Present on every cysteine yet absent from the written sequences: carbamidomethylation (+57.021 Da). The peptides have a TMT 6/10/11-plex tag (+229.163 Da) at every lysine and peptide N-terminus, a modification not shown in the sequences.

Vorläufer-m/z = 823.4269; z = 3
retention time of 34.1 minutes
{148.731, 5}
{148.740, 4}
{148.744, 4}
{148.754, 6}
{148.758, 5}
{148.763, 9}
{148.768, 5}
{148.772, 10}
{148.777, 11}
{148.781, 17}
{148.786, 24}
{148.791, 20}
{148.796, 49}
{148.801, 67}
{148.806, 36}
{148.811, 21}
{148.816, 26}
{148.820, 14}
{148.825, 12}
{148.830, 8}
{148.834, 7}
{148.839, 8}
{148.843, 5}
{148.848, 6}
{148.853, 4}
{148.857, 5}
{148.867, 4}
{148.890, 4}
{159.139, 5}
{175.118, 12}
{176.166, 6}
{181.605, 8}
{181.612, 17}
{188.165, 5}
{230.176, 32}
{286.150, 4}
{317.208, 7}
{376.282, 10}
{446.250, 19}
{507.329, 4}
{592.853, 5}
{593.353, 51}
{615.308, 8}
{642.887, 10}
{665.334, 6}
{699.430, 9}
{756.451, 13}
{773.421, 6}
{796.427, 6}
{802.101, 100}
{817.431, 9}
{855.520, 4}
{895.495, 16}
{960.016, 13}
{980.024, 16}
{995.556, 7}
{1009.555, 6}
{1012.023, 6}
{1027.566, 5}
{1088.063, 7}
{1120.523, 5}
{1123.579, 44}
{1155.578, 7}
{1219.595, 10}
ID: SEPIKGDVLNYDEVM[Oxidation]ER - probable
Formula: C101[13C]8H176N24[15N]2O36S
Monoisotopic mass: 2467.2670 Da
Backbone bonds with an ion: 11 of 16
Source protein: Formate acetyltransferase 1 (pflB, P09373)
Position in protein: 463-479
Neutral mass: 2467.259 Da
Residues the ladder does not order: P3-K5, G6-D7, Y11-D12, M15-E16
Peak identities:
{148.731, 5} <unknown>
{148.740, 4} <unknown>
{148.744, 4} <unknown>
{148.754, 6} <unknown>
{148.758, 5} <unknown>
{148.763, 9} <unknown>
{148.768, 5} <unknown>
{148.772, 10} <unknown>
{148.777, 11} <unknown>
{148.781, 17} <unknown>
{148.786, 24} <unknown>
{148.791, 20} <unknown>
{148.796, 49} <unknown>
{148.801, 67} <unknown>
{148.806, 36} <unknown>
{148.811, 21} <unknown>
{148.816, 26} <unknown>
{148.820, 14} <unknown>
{148.825, 12} <unknown>
{148.830, 8} <unknown>
{148.834, 7} <unknown>
{148.839, 8} <unknown>
{148.843, 5} <unknown>
{148.848, 6} <unknown>
{148.853, 4} <unknown>
{148.857, 5} <unknown>
{148.867, 4} <unknown>
{148.890, 4} <unknown>
{159.139, 5} <unknown>
{175.118, 12} <y1>
{176.166, 6} <unknown>
{181.605, 8} <unknown>
{181.612, 17} <unknown>
{188.165, 5} <unknown>
{230.176, 32} <unknown>
{286.150, 4} <y2-H2O>
{317.208, 7} <b1>
{376.282, 10} <unknown>
{446.250, 19} <b2>
{507.329, 4} <b5++>
{592.853, 5} <unknown>
{593.353, 51} <b7++>
{615.308, 8} <unknown>
{642.887, 10} <b8++>
{665.334, 6} <unknown>
{699.430, 9} <b9++>
{756.451, 13} <b10++>
{773.421, 6} <unknown>
{796.427, 6} <unknown>
{802.101, 100} <precursor-CH4SO+++>
{817.431, 9} <precursor-H2O+++>
{855.520, 4} <unknown>
{895.495, 16} <b12++>
{960.016, 13} <b13++>
{980.024, 16} <y15-CH4SO++>
{995.556, 7} <unknown>
{1009.555, 6} <b14++>
{1012.023, 6} <y15++>
{1027.566, 5} <unknown>
{1088.063, 7} <unknown>
{1120.523, 5} <unknown>
{1123.579, 44} <unknown>
{1155.578, 7} <unknown>
{1219.595, 10} <unknown>

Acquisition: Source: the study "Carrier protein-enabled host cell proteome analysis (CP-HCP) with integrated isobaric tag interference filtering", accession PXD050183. organism=Escherichia coli. Sample conditions: strain: DH5-alpha; material: cell lysate digest; medium: LB broth. Cleaved with trypsin. MS/MS on Orbitrap Fusion, fragmentation by HCD.